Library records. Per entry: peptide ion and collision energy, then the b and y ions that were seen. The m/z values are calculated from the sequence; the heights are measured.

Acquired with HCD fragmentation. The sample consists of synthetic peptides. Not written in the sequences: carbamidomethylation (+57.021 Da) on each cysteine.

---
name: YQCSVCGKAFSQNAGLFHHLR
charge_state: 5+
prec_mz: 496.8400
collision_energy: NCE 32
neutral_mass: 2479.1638
msms:
- mz: 175.119
  int: 0.28
  assignment: "y1"
- mz: 213.135
  int: 0.04
  assignment: "y3^2"
- mz: 281.664
  int: 0.35
  assignment: "y4^2"
- mz: 288.203
  int: 0.19
  assignment: "y2"
- mz: 292.129
  int: 0.51
  assignment: "b2"
- mz: 355.198
  int: 0.44
  assignment: "y5^2"
- mz: 411.740
  int: 0.16
  assignment: "y6^2"
- mz: 425.262
  int: 0.71
  assignment: "y3"
- mz: 440.251
  int: 1.00
  assignment: "y7^2"
- mz: 452.160
  int: 0.18
  assignment: "b3"
- mz: 475.770
  int: 0.53
  assignment: "y8^2"
- mz: 527.726
  int: 0.08
  assignment: "b9^2"
- mz: 532.791
  int: 0.28
  assignment: "y9^2"
- mz: 539.192
  int: 0.15
  assignment: "b4"
- mz: 562.321
  int: 0.69
  assignment: "y4"
- mz: 614.978
  int: 0.06
  assignment: "y16^3"
- mz: 638.260
  int: 0.05
  assignment: "b5"
- mz: 640.336
  int: 0.04
  assignment: "y11^2"
- mz: 644.776
  int: 0.05
  assignment: "b11^2"
- mz: 709.389
  int: 0.59
  assignment: "y5"
- mz: 749.389
  int: 0.07
  assignment: "y13^2"
- mz: 798.291
  int: 0.03
  assignment: "b6"
- mz: 822.473
  int: 0.09
  assignment: "y6"
- mz: 879.495
  int: 0.18
  assignment: "y7"
- mz: 950.532
  int: 0.04
  assignment: "y8"
- mz: 1054.444
  int: 0.06
  assignment: "b9"

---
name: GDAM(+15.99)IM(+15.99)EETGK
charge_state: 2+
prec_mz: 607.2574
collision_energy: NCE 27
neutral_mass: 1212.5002
msms:
- mz: 147.113
  int: 0.06
  assignment: "y1"
- mz: 173.056
  int: 0.08
  assignment: "b2"
- mz: 204.134
  int: 0.29
  assignment: "y2"
- mz: 244.093
  int: 0.33
  assignment: "b3"
- mz: 305.182
  int: 0.36
  assignment: "y3"
- mz: 391.128
  int: 0.49
  assignment: "b4"
- mz: 412.197
  int: 0.03
  assignment: "y7^2"
- mz: 434.225
  int: 0.16
  assignment: "y4"
- mz: 485.715
  int: 0.43
  assignment: "y8^2"
- mz: 504.212
  int: 0.19
  assignment: "b5"
- mz: 521.233
  int: 0.78
  assignment: "y9^2"
- mz: 563.267
  int: 0.38
  assignment: "y5"
- mz: 578.747
  int: 0.06
  assignment: "y10^2"
- mz: 651.248
  int: 0.07
  assignment: "b6"
- mz: 710.303
  int: 1.00
  assignment: "y6"
- mz: 780.290
  int: 0.04
  assignment: "b7"
- mz: 823.387
  int: 0.97
  assignment: "y7"
- mz: 909.333
  int: 0.06
  assignment: "b8"
- mz: 970.422
  int: 0.25
  assignment: "y8"
- mz: 1010.381
  int: 0.04
  assignment: "b9"
- mz: 1041.459
  int: 0.09
  assignment: "y9"
- mz: 1067.402
  int: 0.01
  assignment: "b10"

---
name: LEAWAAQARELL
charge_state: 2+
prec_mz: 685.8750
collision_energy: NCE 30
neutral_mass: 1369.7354
msms:
- mz: 132.102
  int: 0.05
  assignment: "y1"
- mz: 243.134
  int: 0.86
  assignment: "b2"
- mz: 245.186
  int: 0.05
  assignment: "y2"
- mz: 314.171
  int: 0.54
  assignment: "b3"
- mz: 499.264
  int: 0.02
  assignment: "b9^2"
- mz: 500.250
  int: 0.09
  assignment: "b4"
- mz: 529.293
  int: 0.03
  assignment: "y9^2"
- mz: 530.330
  int: 0.11
  assignment: "y4"
- mz: 563.786
  int: 0.05
  assignment: "b10^2"
- mz: 564.812
  int: 0.01
  assignment: "y10^2"
- mz: 571.287
  int: 0.09
  assignment: "b5"
- mz: 601.367
  int: 0.23
  assignment: "y5"
- mz: 620.328
  int: 0.01
  assignment: "b11^2"
- mz: 629.333
  int: 0.01
  assignment: "y11^2"
- mz: 642.325
  int: 0.03
  assignment: "b6"
- mz: 729.425
  int: 0.32
  assignment: "y6"
- mz: 800.462
  int: 0.72
  assignment: "y7"
- mz: 841.420
  int: 0.01
  assignment: "b8"
- mz: 871.500
  int: 1.00
  assignment: "y8"
- mz: 997.521
  int: 0.07
  assignment: "b9"
- mz: 1057.579
  int: 0.37
  assignment: "y9"
- mz: 1126.564
  int: 0.09
  assignment: "b10"
- mz: 1128.616
  int: 0.42
  assignment: "y10"
- mz: 1239.648
  int: 0.03
  assignment: "b11"
- mz: 1257.659
  int: 0.05
  assignment: "y11"

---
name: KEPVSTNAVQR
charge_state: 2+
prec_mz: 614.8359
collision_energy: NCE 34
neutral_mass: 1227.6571
msms:
- mz: 175.119
  int: 0.05
  assignment: "y1"
- mz: 258.145
  int: 0.08
  assignment: "b2"
- mz: 303.178
  int: 0.03
  assignment: "y2"
- mz: 355.198
  int: 0.01
  assignment: "b3"
- mz: 402.246
  int: 0.03
  assignment: "y3"
- mz: 437.741
  int: 0.01
  assignment: "y8^2"
- mz: 454.266
  int: 0.01
  assignment: "b4"
- mz: 473.283
  int: 0.04
  assignment: "y4"
- mz: 486.267
  int: 0.31
  assignment: "y9^2"
- mz: 550.788
  int: 0.01
  assignment: "y10^2"
- mz: 587.326
  int: 0.07
  assignment: "y5"
- mz: 642.346
  int: 0.01
  assignment: "b6"
- mz: 688.374
  int: 0.10
  assignment: "y6"
- mz: 775.406
  int: 0.61
  assignment: "y7"
- mz: 874.474
  int: 0.16
  assignment: "y8"
- mz: 971.527
  int: 1.00
  assignment: "y9"
- mz: 1100.569
  int: 0.11
  assignment: "y10"

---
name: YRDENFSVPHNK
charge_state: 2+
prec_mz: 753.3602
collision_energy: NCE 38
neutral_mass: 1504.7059
msms:
- mz: 261.156
  int: 0.47
  assignment: "y2"
- mz: 320.172
  int: 0.11
  assignment: "b2"
- mz: 398.215
  int: 0.24
  assignment: "y3"
- mz: 456.696
  int: 0.13
  assignment: "b7^2"
- mz: 495.267
  int: 0.44
  assignment: "y4"
- mz: 678.284
  int: 0.12
  assignment: "b5"
- mz: 912.385
  int: 0.54
  assignment: "b7"
- mz: 1011.453
  int: 1.00
  assignment: "b8"

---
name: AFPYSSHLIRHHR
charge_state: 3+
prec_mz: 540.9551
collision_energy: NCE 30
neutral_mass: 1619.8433
msms:
- mz: 175.119
  int: 0.05
  assignment: "y1"
- mz: 219.113
  int: 0.05
  assignment: "b2"
- mz: 449.237
  int: 0.01
  assignment: "y3"
- mz: 484.786
  int: 0.01
  assignment: "y7^2"
- mz: 528.302
  int: 0.03
  assignment: "y8^2"
- mz: 571.818
  int: 0.37
  assignment: "y9^2"
- mz: 653.350
  int: 0.41
  assignment: "y10^2"
- mz: 701.876
  int: 1.00
  assignment: "y11^2"

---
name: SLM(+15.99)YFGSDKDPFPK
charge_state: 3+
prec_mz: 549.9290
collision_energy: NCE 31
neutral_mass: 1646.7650
msms:
- mz: 147.113
  int: 0.09
  assignment: "y1"
- mz: 201.123
  int: 0.27
  assignment: "b2"
- mz: 244.166
  int: 1.00
  assignment: "y2"
- mz: 348.159
  int: 0.07
  assignment: "b3"
- mz: 366.208
  int: 0.02
  assignment: "y6^2"
- mz: 391.234
  int: 0.05
  assignment: "y3"
- mz: 488.287
  int: 0.93
  assignment: "y4"
- mz: 495.748
  int: 0.08
  assignment: "y9^2"
- mz: 569.282
  int: 0.12
  assignment: "y10^2"
- mz: 603.314
  int: 0.05
  assignment: "y5"
- mz: 650.814
  int: 0.15
  assignment: "y11^2"
- mz: 724.332
  int: 0.32
  assignment: "y12^2"
- mz: 731.409
  int: 0.05
  assignment: "y6"
- mz: 846.436
  int: 0.04
  assignment: "y7"
- mz: 933.468
  int: 0.02
  assignment: "y8"
- mz: 990.489
  int: 0.21
  assignment: "y9"
- mz: 1137.557
  int: 0.11
  assignment: "y10"